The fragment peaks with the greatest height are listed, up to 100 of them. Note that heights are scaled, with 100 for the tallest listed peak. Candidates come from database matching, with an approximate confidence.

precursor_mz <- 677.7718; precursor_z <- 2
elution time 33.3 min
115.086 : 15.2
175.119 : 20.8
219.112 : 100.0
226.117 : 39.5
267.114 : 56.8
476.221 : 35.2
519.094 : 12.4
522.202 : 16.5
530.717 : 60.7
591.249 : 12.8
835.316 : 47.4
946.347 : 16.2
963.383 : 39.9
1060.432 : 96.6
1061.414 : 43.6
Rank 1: YMPQEDDWDR
Assignment confidence: 99%
Runners-up: none found
Modified residues: none
Formula: C58H79N15O21S
Precursor error: -0.4 ppm
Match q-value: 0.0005
Measured neutral mass: 1353.529 Da
Order not fixed by the main ion series: Y1-M2, E5-D6, W8-D9
Explained peaks: [(175.119, "y1"), (226.117, "PQ internal"), (267.114, "a2"), (476.221, "y3"), (522.202, "y8-NH3++"), (530.717, "y8++"), (591.249, "y4"), (835.316, "y6"), (946.347, "y7-NH3"), (963.383, "y7"), (1060.432, "y8")]

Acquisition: Taxon: Xenopus laevis. The study asks which phosphatase dephosphorylates Arpp19 at serine 109 to release Xenopus oocytes from prophase arrest in response to progesterone, and identifies PP2A-B55δ. Proteomic analysis by LC-MS/MS was used in support of this work. The proteins were cleaved with trypsin. The instrument in this experiment was Q Exactive Plus.